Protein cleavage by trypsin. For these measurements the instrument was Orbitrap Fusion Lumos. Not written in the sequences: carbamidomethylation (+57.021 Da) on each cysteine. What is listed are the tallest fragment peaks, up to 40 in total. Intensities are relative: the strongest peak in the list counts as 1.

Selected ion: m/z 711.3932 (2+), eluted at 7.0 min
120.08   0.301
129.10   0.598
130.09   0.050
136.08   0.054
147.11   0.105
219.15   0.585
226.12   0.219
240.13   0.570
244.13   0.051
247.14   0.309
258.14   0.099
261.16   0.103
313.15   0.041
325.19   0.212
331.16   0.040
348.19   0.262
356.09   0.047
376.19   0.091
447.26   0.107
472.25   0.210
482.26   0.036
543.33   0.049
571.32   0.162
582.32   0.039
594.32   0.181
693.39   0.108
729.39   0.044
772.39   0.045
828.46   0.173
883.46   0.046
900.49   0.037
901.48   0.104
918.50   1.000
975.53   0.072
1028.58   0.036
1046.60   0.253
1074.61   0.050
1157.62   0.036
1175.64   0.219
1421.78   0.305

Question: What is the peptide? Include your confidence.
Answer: FVEKPQVFVSNK
Estimated probability: 99%

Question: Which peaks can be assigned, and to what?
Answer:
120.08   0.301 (imm F)
129.10   0.598 (y1-H2O)
130.09   0.050 (y1-NH3)
136.08   0.054 (?)
147.11   0.105 (y1)
219.15   0.585 (a2)
226.12   0.219 (internal PQ)
240.13   0.570 (internal EK-H2O)
244.13   0.051 (y2-NH3)
247.14   0.309 (b2)
258.14   0.099 (internal EK)
261.16   0.103 (y2)
313.15   0.041 (?)
325.19   0.212 (internal PQV)
331.16   0.040 (y3-NH3)
348.19   0.262 (y3)
356.09   0.047 (?)
376.19   0.091 (b3)
447.26   0.107 (y4)
472.25   0.210 (internal PQVF)
482.26   0.036 (?)
543.33   0.049 (?)
571.32   0.162 (internal PQVFV)
582.32   0.039 (?)
594.32   0.181 (y5)
693.39   0.108 (y6)
729.39   0.044 (b6)
772.39   0.045 (?)
828.46   0.173 (b7)
883.46   0.046 (?)
900.49   0.037 (y8-H2O)
901.48   0.104 (y8-NH3)
918.50   1.000 (y8)
975.53   0.072 (b8)
1028.58   0.036 (y9-H2O)
1046.60   0.253 (y9)
1074.61   0.050 (b9)
1157.62   0.036 (y10-H2O)
1175.64   0.219 (y10)
1421.78   0.305 (precursor)